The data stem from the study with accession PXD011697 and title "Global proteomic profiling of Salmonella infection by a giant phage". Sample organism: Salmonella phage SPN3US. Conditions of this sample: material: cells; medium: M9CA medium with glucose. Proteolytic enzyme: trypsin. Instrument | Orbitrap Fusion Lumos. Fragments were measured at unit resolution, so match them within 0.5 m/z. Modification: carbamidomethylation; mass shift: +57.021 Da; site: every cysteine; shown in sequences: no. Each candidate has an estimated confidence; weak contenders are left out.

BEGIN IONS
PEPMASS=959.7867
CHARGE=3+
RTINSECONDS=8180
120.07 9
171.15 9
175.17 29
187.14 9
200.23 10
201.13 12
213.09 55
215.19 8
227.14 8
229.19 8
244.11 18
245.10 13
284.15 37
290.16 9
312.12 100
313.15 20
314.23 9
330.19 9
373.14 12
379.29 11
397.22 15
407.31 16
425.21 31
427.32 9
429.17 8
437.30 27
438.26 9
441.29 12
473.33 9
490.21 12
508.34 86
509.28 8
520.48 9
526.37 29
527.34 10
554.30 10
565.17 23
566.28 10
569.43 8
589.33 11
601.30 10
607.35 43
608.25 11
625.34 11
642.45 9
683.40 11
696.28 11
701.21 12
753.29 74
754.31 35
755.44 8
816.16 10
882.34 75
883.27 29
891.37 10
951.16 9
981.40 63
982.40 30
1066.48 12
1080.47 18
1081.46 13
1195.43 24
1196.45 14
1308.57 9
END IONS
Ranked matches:
1. (+26.02)-EGVITVEDGTGLQDELDVVEGMQFDR - 0.90
Modified residues: an acetaldehyde adduct on the N-terminus; Precursor mass error: -0.1 ppm; Matched intensity: 71%; Bonds covered: 16 of 25; Measured neutral mass: 2876.338 Da; Residues whose order the peaks leave open: E1-G2, E7-E15
Peak assignments:
  175.17 y1
  290.16 y2
  437.30 y3
  565.17 y4
  696.28 y5
  753.29 y6
  882.34 y7
  981.40 y8
  1080.47 y9
  1195.43 y10
  1308.57 y11
  213.09 b2
  312.12 b3
  425.21 b4
  526.37 b5
  625.34 b6
  508.34 b5-H2O
  607.35 b6-H2O
  1066.48 b11-H2O
  284.15 a3
  397.22 a4
  120.07 imm. F
  438.26 y3 M+1
  509.28 b5-H2O M+1
  527.34 b5 M+1
  566.28 y4 M+1
  608.25 b6-H2O M+1
  883.27 y7 M+1
  982.40 y8 M+1
  1081.46 y9 M+1
  1196.45 y10 M+1